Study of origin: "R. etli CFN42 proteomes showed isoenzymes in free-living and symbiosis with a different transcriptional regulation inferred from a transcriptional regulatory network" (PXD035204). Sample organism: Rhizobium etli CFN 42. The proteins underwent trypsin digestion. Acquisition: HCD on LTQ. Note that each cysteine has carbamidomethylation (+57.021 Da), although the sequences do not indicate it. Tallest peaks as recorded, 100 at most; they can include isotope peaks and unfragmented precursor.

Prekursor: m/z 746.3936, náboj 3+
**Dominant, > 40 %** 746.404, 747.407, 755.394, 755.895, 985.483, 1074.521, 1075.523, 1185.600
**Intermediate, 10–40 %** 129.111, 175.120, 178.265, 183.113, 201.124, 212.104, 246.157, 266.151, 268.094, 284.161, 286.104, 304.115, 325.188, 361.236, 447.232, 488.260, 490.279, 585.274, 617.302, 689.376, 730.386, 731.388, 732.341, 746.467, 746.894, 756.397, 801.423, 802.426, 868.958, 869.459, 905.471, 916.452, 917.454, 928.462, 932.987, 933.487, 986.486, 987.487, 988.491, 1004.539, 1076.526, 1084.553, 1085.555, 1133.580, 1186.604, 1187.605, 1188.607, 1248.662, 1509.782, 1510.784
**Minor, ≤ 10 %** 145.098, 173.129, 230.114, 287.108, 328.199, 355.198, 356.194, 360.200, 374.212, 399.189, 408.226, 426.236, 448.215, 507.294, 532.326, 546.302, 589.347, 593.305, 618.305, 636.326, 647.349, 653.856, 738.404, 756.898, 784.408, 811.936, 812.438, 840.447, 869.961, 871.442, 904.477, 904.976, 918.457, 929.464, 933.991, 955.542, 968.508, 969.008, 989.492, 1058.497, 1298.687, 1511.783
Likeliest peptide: VTTAGAGGLPNLTVGGSHTVSGQR
Match confidence: confident, 99%
Calculated monoisotopic mass: 2236.1560 Da; Precursor error: +1.3 ppm; Explained intensity: 51%; Organism: Rhizobium etli; Cleavage: one end was not made by the enzyme
Peaks accounted for: 173.129 a2, 175.120 y1, 183.113 b2-H2O, 201.124 b2, 212.104 internal TAG-H2O, 230.114 internal TAG, 284.161 b3-H2O, 325.188 internal LPN, 355.198 b4-H2O, 360.200 y3, 426.236 internal PNLT, 447.232 y4, 546.302 y5, 593.305 y12²⁺, 647.349 y6, 755.394 y15²⁺, 755.895 y15²⁺ iso1, 756.397 y15²⁺ iso2, 756.898 y15²⁺ iso3, 784.408 y7, 811.936 y16²⁺, 812.438 y16²⁺ iso1, 840.447 y17²⁺, 868.958 y18²⁺, 869.459 y18²⁺ iso1, 869.961 y18²⁺ iso2, 871.442 y8, 904.477 y19²⁺, 904.976 y19²⁺ iso1, 928.462 y9, 929.464 y9 iso1, 932.987 y20²⁺, 933.487 y20²⁺ iso1, 933.991 y20²⁺ iso2, 968.508 y21²⁺, 969.008 y21²⁺ iso1, 985.483 y10, 986.486 y10 iso1, 987.487 y10 iso2, 988.491 y10 iso3, 1084.553 y11, 1085.555 y11 iso1, 1185.600 y12, 1186.604 y12 iso1, 1187.605 y12 iso2, 1188.607 y12 iso3, 1298.687 y13, 1509.782 y15, 1510.784 y15 iso1, 1511.783 y15 iso2